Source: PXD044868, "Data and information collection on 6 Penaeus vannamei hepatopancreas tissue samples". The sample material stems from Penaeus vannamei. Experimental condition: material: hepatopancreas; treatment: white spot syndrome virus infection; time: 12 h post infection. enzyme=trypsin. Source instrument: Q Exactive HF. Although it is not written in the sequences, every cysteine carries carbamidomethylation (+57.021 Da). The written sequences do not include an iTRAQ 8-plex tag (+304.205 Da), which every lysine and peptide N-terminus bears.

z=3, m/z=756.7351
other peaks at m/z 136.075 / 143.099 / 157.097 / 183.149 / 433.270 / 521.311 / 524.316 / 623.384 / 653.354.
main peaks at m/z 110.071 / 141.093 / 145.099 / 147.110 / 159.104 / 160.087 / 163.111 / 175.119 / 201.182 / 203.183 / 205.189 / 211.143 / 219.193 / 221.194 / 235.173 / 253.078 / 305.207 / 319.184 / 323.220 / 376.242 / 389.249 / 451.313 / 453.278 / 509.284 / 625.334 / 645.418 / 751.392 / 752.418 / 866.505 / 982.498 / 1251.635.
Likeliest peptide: QIAERDPLTELHEQER [60%]
Peak labels: 110.071 = imm H | 175.119 = y1 | 433.270 = b1 | 509.284 = b6(2+) | 1251.635 = y10